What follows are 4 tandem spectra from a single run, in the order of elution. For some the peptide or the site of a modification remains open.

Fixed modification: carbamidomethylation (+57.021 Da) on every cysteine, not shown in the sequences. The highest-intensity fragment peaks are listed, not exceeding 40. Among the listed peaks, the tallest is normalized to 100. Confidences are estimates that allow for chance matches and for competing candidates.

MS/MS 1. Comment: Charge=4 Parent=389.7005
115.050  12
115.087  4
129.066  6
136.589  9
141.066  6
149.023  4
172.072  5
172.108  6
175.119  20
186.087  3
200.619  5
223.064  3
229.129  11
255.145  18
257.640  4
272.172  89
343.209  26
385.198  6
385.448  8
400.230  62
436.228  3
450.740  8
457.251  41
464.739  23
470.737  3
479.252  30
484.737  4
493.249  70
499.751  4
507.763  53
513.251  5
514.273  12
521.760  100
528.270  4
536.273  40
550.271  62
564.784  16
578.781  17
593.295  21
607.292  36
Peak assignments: 521.760 = b13²⁺; 272.172 = y2; 493.249 = b12²⁺; 400.230 = y4; 550.271 = b14²⁺; 457.251 = y5; 607.292 = b16²⁺; 343.209 = y3; 464.739 = b11²⁺; 175.119 = y1; 255.145 = y2-NH3; 578.781 = b15²⁺; 514.273 = y6; 115.050 = internal GG; 229.129 = y5²⁺; 136.589 = y2²⁺; 385.448 = p-H2O⁴⁺ isotope; 385.198 = p-H2O⁴⁺; 129.066 = internal GA; 172.108 = y3²⁺; 172.072 = internal GGG; 200.619 = y4²⁺; 484.737 = b12-NH3²⁺; 257.640 = y6²⁺; 186.087 = internal GGA; 436.228 = b10²⁺
Interpretation: SGR[Methyl]GTGR[Methyl]GGGGGGGGGAPR
ID confidence: 0.75

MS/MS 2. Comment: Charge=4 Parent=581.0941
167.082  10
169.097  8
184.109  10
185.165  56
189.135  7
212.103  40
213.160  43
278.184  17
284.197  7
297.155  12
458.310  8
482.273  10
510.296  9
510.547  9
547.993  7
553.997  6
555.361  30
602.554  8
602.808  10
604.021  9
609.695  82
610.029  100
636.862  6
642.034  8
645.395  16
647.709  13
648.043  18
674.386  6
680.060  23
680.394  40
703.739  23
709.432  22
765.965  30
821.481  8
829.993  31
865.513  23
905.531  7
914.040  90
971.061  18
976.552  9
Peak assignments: 610.029 = y17³⁺ isotope; 914.040 = y17²⁺; 609.695 = y17³⁺; 185.165 = a2; 213.160 = b2; 680.394 = y19³⁺ isotope; 212.103 = internal PN; 829.993 = y15²⁺; 765.965 = y14²⁺; 555.361 = y5; 703.739 = y20³⁺; 865.513 = y16²⁺; 680.060 = y19³⁺; 648.043 = y18³⁺ isotope; 971.061 = y18²⁺; 278.184 = y5²⁺; 645.395 = y12²⁺; 647.709 = y18³⁺; 297.155 = internal PAQ; 184.109 = internal PN-CO; 510.296 = y19⁴⁺; 510.547 = y19⁴⁺ isotope; 821.481 = y15-NH3²⁺; 169.097 = internal AP; 458.310 = y4; 284.197 = b3; 905.531 = y17-NH3²⁺; 189.135 = y1
Interpretation: VIAPNPAQLQGQR[Methyl]GPPKPGLVR[Methyl]
ID confidence: 0.80

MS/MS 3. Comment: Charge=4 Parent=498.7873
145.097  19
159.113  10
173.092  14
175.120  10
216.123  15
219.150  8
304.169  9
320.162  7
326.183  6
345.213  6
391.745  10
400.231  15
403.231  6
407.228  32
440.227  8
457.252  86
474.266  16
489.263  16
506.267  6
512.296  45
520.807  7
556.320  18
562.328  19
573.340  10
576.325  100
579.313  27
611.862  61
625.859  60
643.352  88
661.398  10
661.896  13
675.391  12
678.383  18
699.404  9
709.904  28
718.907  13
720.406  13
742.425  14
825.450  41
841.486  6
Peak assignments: 576.325 = b11²⁺; 643.352 = y7; 457.252 = y5; 625.859 = b12²⁺; 512.296 = b5; 825.450 = b17²⁺; 407.228 = b8²⁺; 709.904 = b14-H2O²⁺; 556.320 = y6; 400.231 = y4; 742.425 = y8; 718.907 = b14²⁺; 675.391 = b13²⁺; 175.120 = y1; 304.169 = b9³⁺; 440.227 = y5-NH3; 841.486 = y9; 326.183 = y3-NH3
Interpretation: GR[Dimethyl]GGRGPFPLQVVSVGGPAR
ID confidence: 0.25
Also possible: GRGGR[Dimethyl]GPFPLQVVSVGGPAR 0.25

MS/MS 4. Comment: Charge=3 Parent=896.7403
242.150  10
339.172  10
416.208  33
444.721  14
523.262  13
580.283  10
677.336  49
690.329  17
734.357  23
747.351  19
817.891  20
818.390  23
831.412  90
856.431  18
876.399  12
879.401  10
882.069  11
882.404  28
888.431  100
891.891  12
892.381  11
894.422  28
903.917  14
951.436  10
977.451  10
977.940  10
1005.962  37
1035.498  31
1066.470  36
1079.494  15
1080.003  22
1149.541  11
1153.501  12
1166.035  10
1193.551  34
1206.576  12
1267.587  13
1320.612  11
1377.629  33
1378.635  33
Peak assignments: no assignments
Interpretation: no peptide assigned

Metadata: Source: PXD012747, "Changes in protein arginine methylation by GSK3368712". organism=Homo sapiens. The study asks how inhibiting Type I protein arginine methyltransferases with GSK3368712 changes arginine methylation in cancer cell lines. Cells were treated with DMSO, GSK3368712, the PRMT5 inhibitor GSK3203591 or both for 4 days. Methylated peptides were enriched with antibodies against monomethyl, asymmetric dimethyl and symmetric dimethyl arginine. Digestion of the proteins employed trypsin. Fragmentation = HCD.